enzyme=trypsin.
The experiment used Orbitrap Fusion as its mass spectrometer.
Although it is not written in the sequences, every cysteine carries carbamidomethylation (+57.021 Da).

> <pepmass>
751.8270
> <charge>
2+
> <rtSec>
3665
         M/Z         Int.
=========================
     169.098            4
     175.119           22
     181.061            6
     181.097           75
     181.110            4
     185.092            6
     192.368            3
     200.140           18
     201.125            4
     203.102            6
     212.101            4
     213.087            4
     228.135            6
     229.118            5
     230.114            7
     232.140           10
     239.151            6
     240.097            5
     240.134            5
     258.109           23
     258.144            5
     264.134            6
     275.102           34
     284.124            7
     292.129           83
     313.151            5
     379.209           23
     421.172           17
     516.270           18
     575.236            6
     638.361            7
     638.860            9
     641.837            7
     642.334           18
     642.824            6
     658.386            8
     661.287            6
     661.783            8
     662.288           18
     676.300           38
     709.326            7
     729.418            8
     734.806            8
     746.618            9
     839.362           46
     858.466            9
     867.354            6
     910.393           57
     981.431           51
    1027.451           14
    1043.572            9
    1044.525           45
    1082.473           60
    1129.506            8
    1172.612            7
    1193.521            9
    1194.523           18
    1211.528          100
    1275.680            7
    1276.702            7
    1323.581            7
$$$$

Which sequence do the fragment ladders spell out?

In neutral form, the 2+ precursor at m/z 751.8270 has a mass of 1501.639 Da.

Reading the y ions from the C-terminus, with water plus a proton (19.018) as the start:
y1 175.119: +156.101 = R
y2 232.140: +57.021 = G
y3 379.209: +147.069 = F
y4 516.270: +137.061 = H
y5 676.300: +160.030 = C(+57.02)
y6 839.362: +163.062 = Y
y7 910.393: +71.031 = A
y8 981.431: +71.038 = A
y10 1211.528: +230.097 = maybe E + T, or M + V; order not shown
Last y ion to whole peptide (MH+): 291.12 = maybe Q + Y; order not shown

b ions in order from the N-terminus, measured from a proton (1.007):
b2 292.129: +291.122 = maybe Q + Y; order not shown
b3 421.172: +129.043 = E

Given the precursor mass, the b ion at 421.172 and the y ion at 981.431 break bonds that are 101.05 apart: T

The steps fix [291.122]ETAAYCHFGR, where a mass stands for residues that they leave open.

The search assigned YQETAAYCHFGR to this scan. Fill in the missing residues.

The gap of 291.122 is YQ, calculated 291.122.
Its calculated mass is 1501.641 Da, and the precursor gives 1501.639.

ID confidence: 99%
Ion assignments:
175.119	y1
230.114	int(QE-CO)
232.140	y2
240.097	int(QE-H2O)
258.109	int(QE)
264.134	a2
275.102	b2-NH3
292.129	b2
379.209	y3
421.172	b3
516.270	y4
661.287	y11-H2O^2+
661.783	y11-NH3^2+
676.300	y5
839.362	y6
910.393	y7
981.431	y8
1193.521	y10-H2O
1211.528	y10